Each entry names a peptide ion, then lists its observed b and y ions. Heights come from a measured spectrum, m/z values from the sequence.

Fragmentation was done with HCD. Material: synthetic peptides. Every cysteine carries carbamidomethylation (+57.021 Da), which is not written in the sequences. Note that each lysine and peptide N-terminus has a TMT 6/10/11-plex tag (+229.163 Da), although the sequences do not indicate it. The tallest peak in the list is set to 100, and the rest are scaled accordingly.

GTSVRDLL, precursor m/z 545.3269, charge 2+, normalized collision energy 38
132.102=10 y1
245.186=7 y2
287.192=6 b1
365.724=29 b5^2
388.239=8 b2
402.235=7 y7^2
423.238=100 b6^2
475.271=41 b3
479.780=17 b7^2
516.314=3 y4
574.340=35 b4
615.382=3 y5
702.414=5 y6
803.462=7 y7

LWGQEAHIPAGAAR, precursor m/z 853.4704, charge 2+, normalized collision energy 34
175.119=63 y1
246.156=4 y2
343.254=79 b1
374.215=8 y4
526.280=30 b7^2
529.334=22 b2
542.305=100 y6
582.822=5 b8^2
586.355=13 b3
589.307=5 y12^2
655.389=19 y7
682.347=11 y13^2
714.414=16 b4
792.448=22 y8
843.456=27 b5
863.485=31 y9
914.493=36 b6
992.527=20 y10
1051.552=49 b7
1164.636=22 b8
1177.607=28 y12
1363.687=30 y13

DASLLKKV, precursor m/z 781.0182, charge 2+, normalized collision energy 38
345.197=44 b1
416.234=17 b2
473.347=5 y4^2
475.344=25 y2
503.266=26 b3
529.889=6 y5^2
543.850=12 b6^2
573.405=7 y6^2
608.923=100 y7^2
616.350=35 b4
722.479=41 b7^2
729.434=24 b5
832.602=29 y3
945.686=16 y4
1086.692=15 b6
1145.802=13 y6
1216.839=19 y7